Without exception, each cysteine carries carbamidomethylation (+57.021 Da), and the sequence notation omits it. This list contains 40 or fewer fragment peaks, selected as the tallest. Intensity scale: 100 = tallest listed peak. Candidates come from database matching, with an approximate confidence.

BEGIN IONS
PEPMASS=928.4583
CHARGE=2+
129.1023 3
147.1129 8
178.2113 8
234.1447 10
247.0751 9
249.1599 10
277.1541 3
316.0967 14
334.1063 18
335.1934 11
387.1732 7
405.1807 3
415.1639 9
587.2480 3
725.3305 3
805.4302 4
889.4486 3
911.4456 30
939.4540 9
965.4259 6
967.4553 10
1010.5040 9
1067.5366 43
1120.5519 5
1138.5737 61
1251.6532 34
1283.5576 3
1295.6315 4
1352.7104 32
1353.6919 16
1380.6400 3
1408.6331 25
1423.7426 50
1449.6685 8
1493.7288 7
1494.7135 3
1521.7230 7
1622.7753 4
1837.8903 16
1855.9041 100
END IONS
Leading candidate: MDSVATLAGVPNTELTSK, carrying a sodium ion in place of a proton (+21.982 Da) at an undetermined site (high)
Source protein: Probable elongation factor 1-delta isoform X1 (LOC113496314, A0A7E5VSF0) | Protein positions: 59-76 | Taxon: Trichoplusia ni | Measured neutral mass: 1854.902 Da
Peaks accounted for:
y1	147.11
y2	234.14
y3	335.19
y8	911.45
y10	1067.54
y11	1138.57
y12	1251.65
y13	1352.71
y14	1423.74
y16(2+)	805.43
b2	247.08
b3	334.11
b14	1408.63
b15	1521.72
b16	1622.78
y1-H2O	129.10
y11-H2O	1120.55
b3-H2O	316.10
b4-H2O	415.16
b6-H2O	587.25
a14	1380.64
a15	1493.73
parent	1855.90

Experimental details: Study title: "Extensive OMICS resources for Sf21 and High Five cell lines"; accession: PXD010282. Species in the dataset: Spodoptera frugiperda and Trichoplusia ni. Recorded for this sample: strain: High Five; material: cells; extract: tryptic peptides, high pH reversed-phase prefractionated; method: MaxQuant Andromeda peak list, HCD FTMS. The proteins underwent trypsin digestion. Where isotope peaks gave a fragment's charge, it was converted to its singly charged m/z.